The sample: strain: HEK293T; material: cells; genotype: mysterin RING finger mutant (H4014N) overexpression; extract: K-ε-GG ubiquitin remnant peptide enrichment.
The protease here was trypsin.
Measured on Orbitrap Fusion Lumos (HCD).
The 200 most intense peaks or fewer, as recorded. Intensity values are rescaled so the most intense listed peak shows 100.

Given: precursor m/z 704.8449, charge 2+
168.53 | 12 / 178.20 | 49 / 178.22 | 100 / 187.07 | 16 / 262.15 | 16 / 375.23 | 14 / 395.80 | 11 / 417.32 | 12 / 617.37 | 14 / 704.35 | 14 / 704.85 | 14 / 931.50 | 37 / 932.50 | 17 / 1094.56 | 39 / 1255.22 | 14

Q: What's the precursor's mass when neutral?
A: 1407.675 Da, calculated as (m/z − 1.00728) × 2.

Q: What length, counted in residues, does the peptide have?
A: Number of residues: 11.

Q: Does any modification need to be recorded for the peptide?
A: Yes, the peptide has a diglycine remnant of ubiquitin on K8.

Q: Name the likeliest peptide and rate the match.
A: GEQYDQAK[+114.0429]LSR, 99%

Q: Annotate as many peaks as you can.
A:
y2: 262.15
y3: 375.23
y4: 617.37
y7: 931.50
y8: 1094.56
b2: 187.07
p^2: 704.85
y7 M+1: 932.50